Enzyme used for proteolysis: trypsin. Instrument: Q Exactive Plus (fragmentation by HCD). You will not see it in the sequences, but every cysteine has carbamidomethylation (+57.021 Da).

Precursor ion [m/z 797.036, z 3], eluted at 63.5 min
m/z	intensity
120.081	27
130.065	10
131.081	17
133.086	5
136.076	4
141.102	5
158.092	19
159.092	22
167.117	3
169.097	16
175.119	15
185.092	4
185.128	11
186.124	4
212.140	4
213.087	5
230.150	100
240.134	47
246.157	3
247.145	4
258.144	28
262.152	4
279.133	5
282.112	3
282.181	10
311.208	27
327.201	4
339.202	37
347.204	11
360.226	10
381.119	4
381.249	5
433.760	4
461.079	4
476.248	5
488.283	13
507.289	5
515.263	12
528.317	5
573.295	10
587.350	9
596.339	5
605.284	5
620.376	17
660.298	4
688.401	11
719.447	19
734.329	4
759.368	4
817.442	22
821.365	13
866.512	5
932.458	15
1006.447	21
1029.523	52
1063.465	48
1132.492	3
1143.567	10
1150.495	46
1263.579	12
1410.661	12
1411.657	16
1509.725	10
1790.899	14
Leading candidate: VSATDWVEDGWNPDETVELAR
Probability: 0.99
Alternatives: none close
PTMs: none; Molecular formula: C104H153N27O38; Intensity explained: 47%; Bonds covered: 12 of 20; Observed mass: 2388.086 Da; Order taken from the database: V1-A3, T4-W6, E8-W11, E18-L19
What each peak is: y1-NH3 at 158.092, imm(W) at 159.092, b2-H2O at 169.097, y1 at 175.119, internal PD-CO at 185.092, internal LA at 185.128, internal PD at 213.087, a3 at 230.150, b3-H2O at 240.134, y2 at 246.157, b3 at 258.144, y4 at 488.283, y9++ at 515.263, y5 at 587.350, b6 at 660.298, y6 at 688.401, b7 at 759.368, y7 at 817.442, y8 at 932.458, y9 at 1029.523, y10 at 1143.567